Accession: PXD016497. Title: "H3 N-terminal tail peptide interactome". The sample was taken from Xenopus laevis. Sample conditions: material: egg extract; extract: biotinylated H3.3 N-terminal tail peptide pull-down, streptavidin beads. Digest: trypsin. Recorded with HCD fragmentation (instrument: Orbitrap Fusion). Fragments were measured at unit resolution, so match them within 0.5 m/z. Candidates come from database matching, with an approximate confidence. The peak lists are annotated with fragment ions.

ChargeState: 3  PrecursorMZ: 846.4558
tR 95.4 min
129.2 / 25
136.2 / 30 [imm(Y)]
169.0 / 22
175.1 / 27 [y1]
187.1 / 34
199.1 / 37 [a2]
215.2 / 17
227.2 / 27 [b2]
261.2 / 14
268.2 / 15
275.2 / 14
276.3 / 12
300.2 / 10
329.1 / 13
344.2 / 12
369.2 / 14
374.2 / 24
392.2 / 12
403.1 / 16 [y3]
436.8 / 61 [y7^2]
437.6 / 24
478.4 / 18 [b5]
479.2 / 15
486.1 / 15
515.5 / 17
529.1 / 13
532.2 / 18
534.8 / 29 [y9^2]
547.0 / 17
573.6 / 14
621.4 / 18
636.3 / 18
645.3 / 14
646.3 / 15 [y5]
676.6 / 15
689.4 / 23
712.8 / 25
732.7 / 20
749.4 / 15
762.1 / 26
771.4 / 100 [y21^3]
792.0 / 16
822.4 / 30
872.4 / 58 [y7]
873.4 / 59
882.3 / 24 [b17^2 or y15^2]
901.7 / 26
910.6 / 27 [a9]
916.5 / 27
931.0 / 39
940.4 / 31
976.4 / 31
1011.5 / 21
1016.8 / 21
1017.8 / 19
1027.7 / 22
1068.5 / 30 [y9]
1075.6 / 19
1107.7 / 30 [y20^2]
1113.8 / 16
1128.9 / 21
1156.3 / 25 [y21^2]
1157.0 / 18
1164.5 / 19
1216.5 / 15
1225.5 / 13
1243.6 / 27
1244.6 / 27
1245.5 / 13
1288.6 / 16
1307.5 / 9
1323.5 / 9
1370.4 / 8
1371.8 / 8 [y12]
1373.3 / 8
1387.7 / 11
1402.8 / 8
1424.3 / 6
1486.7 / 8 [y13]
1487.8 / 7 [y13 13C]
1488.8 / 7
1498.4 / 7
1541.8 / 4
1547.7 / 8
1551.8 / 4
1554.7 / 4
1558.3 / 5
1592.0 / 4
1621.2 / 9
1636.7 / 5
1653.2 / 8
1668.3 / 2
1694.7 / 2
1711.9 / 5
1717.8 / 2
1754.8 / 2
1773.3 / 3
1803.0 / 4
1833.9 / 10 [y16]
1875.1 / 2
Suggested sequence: ILPPGLLAYLDSTDPVPEKDIDR
Reliability: confident
Other candidates: none found
Monoisotopic mass: 2536.3425 Da | Error: +1.2 ppm | Bond coverage: 11 of 22 | Neutral mass: 2536.346 Da